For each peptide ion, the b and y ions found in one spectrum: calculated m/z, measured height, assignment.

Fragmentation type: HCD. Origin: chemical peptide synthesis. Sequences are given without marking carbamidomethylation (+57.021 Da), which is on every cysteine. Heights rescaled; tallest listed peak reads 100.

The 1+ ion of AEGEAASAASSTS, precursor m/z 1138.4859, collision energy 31
201.087 (39) b2
258.108 (100) b3
387.151 (42) b4
458.188 (63) b5
529.225 (46) b6
610.268 (22) y7
616.257 (45) b7
687.294 (70) b8
758.332 (33) b9

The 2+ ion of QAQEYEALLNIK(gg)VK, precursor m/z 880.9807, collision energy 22
147.113 (18) y1
200.103 (11) b2
246.181 (22) y2
328.162 (20) b3
457.204 (31) b4
488.319 (48) y3
601.403 (21) y4
620.267 (21) b5
715.446 (85) y5
717.404 (8) y11^2
749.310 (22) b6
781.433 (50) y12^2
807.928 (8) b13^2
816.951 (17) y13^2
820.347 (22) b7
828.530 (100) y6
933.431 (38) b8
941.614 (64) y7
1012.651 (81) y8
1046.515 (32) b9
1141.694 (70) y9
1160.558 (13) b10
1273.642 (16) b11
1304.757 (55) y10
1433.800 (37) y11
1515.780 (10) b12
1561.858 (12) y12
1614.849 (7) b13

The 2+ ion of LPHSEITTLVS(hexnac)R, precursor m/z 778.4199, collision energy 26
211.144 (1) b2
348.203 (3) b3
564.278 (2) b5
673.352 (46) y10^2
677.383 (22) y4
721.878 (5) y11^2
778.409 (100) b7
879.478 (3) y6
992.562 (2) y7
1121.605 (2) y8
1208.637 (4) y9
1345.696 (2) y10

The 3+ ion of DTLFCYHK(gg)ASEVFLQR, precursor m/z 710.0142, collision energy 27
175.119 (5) y1
217.082 (21) b2
282.169 (1) y4^2
303.178 (4) y2
330.166 (11) b3
416.262 (8) y3
477.234 (5) b4
563.330 (23) y4
596.328 (3) y9^2
625.785 (3) b9^2
662.398 (15) y5
664.857 (11) y10^2
733.822 (3) b11^2
746.389 (16) y11^2
791.441 (8) y6
826.404 (50) y12^2
878.473 (23) y7
899.938 (100) y13^2
949.510 (14) y8
956.480 (40) y14^2
1191.648 (6) y9

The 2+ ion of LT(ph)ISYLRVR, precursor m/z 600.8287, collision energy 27
175.119 (18) y1
274.187 (6) y2
353.722 (3) y5^2
397.238 (29) y6^2
430.288 (3) y3
453.780 (100) y7^2
544.287 (4) y8^2
706.436 (3) y5
793.468 (12) y6